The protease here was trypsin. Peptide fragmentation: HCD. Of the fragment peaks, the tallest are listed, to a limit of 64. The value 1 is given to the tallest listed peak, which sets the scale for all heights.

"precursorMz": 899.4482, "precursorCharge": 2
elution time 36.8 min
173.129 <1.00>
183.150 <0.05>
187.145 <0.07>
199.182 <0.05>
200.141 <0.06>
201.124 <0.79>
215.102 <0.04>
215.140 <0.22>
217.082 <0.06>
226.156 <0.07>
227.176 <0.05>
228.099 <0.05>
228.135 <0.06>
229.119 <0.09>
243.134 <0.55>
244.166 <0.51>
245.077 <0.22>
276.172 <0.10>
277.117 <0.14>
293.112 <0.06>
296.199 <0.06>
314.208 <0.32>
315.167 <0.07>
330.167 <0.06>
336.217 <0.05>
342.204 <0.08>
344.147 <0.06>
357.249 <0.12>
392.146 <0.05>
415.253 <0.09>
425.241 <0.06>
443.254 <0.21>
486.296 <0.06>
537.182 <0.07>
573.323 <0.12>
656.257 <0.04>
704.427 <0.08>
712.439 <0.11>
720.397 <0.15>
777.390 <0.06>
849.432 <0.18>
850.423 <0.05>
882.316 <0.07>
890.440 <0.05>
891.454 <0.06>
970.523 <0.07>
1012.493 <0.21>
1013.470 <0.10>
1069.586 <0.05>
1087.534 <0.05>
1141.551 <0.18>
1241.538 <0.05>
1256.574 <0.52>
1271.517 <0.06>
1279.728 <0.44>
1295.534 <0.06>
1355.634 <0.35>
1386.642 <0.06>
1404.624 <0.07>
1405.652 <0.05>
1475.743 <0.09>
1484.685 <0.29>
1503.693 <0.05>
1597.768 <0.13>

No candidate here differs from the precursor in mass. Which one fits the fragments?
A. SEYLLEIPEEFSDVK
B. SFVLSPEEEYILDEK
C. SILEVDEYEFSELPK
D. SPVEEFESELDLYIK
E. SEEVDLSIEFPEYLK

Option: C; peptide: SILEVDEYEFSELPK.

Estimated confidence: 99%
Assignments: [(244.166, "y(2)"), (357.249, "y(3)"), (486.296, "y(4)"), (573.323, "y(5)"), (720.397, "y(6)"), (849.432, "y(7)"), (1012.493, "y(8)"), (1141.551, "y(9)"), (1256.574, "y(10)"), (1355.634, "y(11)"), (1484.685, "y(12)"), (1597.768, "y(13)"), (201.124, "b(2)"), (314.208, "b(3)"), (443.254, "b(4)"), (226.156, "y(2)-H2O"), (296.199, "b(3)-H2O"), (425.241, "b(4)-H2O"), (173.129, "a(2)"), (415.253, "a(4)"), (890.440, "p-H2O++"), (199.182, "internal IL-CO"), (215.102, "internal VD"), (215.140, "internal LE-CO"), (217.082, "internal SE"), (227.176, "internal IL"), (229.119, "internal EV"), (243.134, "internal LE"), (245.077, "internal DE"), (277.117, "internal EF"), (293.112, "internal EY"), (330.167, "internal SEL"), (342.204, "internal LEV"), (344.147, "internal EVD"), (537.182, "internal DEYE")]